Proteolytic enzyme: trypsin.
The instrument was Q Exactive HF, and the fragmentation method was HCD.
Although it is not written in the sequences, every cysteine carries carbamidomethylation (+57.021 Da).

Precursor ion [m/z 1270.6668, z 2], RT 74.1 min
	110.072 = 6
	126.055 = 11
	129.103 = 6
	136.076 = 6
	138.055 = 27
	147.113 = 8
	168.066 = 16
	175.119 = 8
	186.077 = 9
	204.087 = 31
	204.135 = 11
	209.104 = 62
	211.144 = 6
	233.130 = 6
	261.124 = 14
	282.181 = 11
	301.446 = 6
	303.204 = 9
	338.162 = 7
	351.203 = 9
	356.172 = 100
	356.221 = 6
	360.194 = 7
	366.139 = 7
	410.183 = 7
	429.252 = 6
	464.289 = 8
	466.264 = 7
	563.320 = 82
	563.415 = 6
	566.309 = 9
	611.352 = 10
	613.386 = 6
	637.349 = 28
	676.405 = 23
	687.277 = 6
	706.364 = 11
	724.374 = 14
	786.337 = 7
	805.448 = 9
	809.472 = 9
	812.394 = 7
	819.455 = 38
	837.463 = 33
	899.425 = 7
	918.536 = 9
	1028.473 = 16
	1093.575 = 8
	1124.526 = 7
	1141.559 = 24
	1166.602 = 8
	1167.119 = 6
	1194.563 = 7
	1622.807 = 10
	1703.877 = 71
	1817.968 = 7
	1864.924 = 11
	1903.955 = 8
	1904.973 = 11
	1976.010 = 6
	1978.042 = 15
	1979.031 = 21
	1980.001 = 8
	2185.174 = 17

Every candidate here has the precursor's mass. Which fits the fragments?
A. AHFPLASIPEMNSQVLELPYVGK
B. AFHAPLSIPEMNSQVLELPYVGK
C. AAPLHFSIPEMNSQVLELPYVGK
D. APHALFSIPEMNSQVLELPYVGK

Option A. Ion matches (b and y): 20 for A, 18 for B, 16 for C and 16 for D.

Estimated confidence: confident
Peak identities: 110.07: imm. H, 129.10: y1-H2O, 136.08: imm. Y, 147.11: y1, 204.14: y2, 209.10: b2, 211.14: int PL, 233.13: int PY-CO, 261.12: int PY, 282.18: int PLA, 303.20: y3, 338.16: b3-H2O, 356.17: b3, 356.22: int LEL, 360.19: int PYV, 429.25: int FPLA, 466.26: y4, 563.32: y5, 566.31: b5, 637.35: b6, 676.41: y6, 687.28: int PEMNSQ, 706.36: b7-H2O, 724.37: b7, 805.45: y7, 809.47: a8, 819.46: b8-H2O, 837.46: b8, 918.54: y8, 1166.60: y21(2+), 1622.81: b15, 1703.88: y15, 1864.92: b17, 1978.04: b18, 1979.03: b18 isotope, 2185.17: y20